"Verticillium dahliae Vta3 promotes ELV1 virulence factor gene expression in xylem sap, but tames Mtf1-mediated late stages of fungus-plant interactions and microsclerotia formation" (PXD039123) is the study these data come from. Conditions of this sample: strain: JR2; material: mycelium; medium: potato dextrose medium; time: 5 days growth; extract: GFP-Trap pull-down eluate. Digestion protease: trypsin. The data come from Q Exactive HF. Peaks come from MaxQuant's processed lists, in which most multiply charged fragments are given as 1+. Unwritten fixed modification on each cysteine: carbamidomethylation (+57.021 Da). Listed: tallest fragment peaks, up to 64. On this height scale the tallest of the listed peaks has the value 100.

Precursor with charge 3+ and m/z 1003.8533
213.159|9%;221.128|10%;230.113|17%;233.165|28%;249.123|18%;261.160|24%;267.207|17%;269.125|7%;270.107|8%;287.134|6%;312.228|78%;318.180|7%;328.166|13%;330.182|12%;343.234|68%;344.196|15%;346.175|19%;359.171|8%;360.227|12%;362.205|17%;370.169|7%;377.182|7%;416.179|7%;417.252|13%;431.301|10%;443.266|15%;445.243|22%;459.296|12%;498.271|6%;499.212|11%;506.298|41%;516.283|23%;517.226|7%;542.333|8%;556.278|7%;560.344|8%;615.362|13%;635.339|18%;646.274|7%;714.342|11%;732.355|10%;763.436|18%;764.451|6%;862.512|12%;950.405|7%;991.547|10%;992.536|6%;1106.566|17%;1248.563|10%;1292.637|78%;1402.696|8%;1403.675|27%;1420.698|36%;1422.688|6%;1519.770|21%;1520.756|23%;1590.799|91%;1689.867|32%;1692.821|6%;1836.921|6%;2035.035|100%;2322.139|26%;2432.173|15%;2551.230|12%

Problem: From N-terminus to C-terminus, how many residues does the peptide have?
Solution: 27 residues long.

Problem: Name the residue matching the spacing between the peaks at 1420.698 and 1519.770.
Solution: The spacing of 99.072 matches valine (V), whose residue mass is 99.068.

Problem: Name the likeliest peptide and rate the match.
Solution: VVIFTQGTEPTFVAVQGEDEVKEYPVK
Match confidence: confident

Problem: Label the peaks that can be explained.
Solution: y3 at 343.234 | y4 at 506.298 | y5 at 635.339 | y6 at 763.436 | y7 at 862.512 | y8 at 991.547 | y9 at 1106.566 | y11 at 1292.637 | y12 at 1420.698 | y13 at 1519.770 | y14 at 1590.799 | y15 at 1689.867 | y16 at 1836.921 | y18 at 2035.035 | y21 at 2322.139 | y23 at 2551.230 | b3 at 312.228 | b4 at 459.296 | b5 at 560.344 | y12-H2O at 1402.696 | y12-NH3 at 1403.675 | y22-H2O at 2432.173 | b5-H2O at 542.333 | a4 at 431.301 | internal-VI at 213.159 | internal-FT-CO at 221.128 | internal-TQ at 230.113 | internal-IF-CO at 233.165 | internal-FT at 249.123 | internal-IF at 261.160 | internal-TQG-H2O at 269.125 | internal-TQG at 287.134 | internal-FVA at 318.180 | internal-PTF-H2O at 328.166 | internal-IFT-H2O at 344.196 | internal-PTF at 346.175 | internal-FTQ-H2O at 359.171 | internal-VIF at 360.227 | internal-IFT at 362.205 | internal-FTQ at 377.182 | internal-QGTE at 416.179 | internal-FVAV at 417.252 | internal-PTFV at 445.243 | internal-PTFVA at 516.283